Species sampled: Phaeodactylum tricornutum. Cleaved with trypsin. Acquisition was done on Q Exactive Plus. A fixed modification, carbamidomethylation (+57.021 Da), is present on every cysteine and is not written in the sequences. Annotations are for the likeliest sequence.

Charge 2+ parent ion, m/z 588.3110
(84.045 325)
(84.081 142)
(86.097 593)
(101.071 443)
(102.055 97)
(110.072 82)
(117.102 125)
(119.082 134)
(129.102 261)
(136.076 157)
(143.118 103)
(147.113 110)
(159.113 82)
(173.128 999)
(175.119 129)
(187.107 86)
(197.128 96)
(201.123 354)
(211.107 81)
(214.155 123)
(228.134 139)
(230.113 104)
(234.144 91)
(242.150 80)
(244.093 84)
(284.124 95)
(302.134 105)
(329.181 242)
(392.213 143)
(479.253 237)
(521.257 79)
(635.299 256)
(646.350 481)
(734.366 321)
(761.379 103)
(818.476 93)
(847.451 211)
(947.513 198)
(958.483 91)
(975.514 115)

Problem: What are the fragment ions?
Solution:
| m/z | ion |
|---|---|
| 84.045 | imm E-H2O |
| 84.081 | imm K-NH3 |
| 86.097 | imm L/I |
| 101.071 | imm Q |
| 102.055 | imm E |
| 129.102 | y1-H2O |
| 147.113 | y1 |
| 173.128 | a2 |
| 201.123 | b2 |
| 214.155 | int(IQ-CO) |
| 234.144 | y2 |
| 242.150 | int(IQ) |
| 244.093 | int(NE) |
| 329.181 | b3 |
| 392.213 | y4 |
| 479.253 | y9-H2O^2 |
| 521.257 | y5 |
| 635.299 | y6 |
| 734.366 | y7 |
| 847.451 | y8 |
| 958.483 | y9-NH3 |
| 975.514 | y9 |

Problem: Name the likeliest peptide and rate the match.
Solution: {"SIQIVNESASK": "fairly high"}

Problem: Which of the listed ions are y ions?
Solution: y1, y2, y4, y5, y6, y7, y8 and y9.